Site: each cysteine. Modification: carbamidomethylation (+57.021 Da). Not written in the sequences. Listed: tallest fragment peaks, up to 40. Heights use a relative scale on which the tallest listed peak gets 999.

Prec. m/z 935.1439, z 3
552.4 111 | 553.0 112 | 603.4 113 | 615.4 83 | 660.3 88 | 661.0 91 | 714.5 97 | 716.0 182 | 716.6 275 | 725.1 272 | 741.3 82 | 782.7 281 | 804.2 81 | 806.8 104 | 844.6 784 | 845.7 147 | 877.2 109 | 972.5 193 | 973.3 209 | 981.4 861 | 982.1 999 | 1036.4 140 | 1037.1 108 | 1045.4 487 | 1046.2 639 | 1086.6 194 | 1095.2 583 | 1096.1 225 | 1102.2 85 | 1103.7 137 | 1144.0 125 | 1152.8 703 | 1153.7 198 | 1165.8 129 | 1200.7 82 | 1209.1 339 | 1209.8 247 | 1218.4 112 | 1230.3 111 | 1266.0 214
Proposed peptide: SSVLLDVKPWDDETDMKKLEEAVR
Estimated confidence: secure
Modifications: none | Chemical formula: C122H199N31O42S | Calculated monoisotopic mass: 2802.4110 Da | Matched intensity: 50% | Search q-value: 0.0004 | Measured neutral mass: 2802.410 Da
Labelled peaks: 552.4 [y9++]; 603.4 [y5]; 615.4 [b6]; 714.5 [b7]; 725.1 [y12++]; 782.7 [y13++]; 844.6 [y7]; 845.7 [y7 iso1]; 877.2 [y22+++ or b23+++]; 981.4 [y16++]; 1095.2 [y18++]; 1103.7 [y9]; 1152.8 [y19++]; 1165.8 [b20++]; 1209.1 [y20++]; 1230.3 [b21++]; 1266.0 [y21++ or b22++]

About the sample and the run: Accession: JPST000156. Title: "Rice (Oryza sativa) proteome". Organism of origin: Oryza sativa. The sample: material: undifferentiated cultured cells; extract: tryptic digest. Digestion: trypsin. Instrument for these spectra: LTQ Orbitrap. Fragment masses are of low resolution, good to about 0.5 m/z.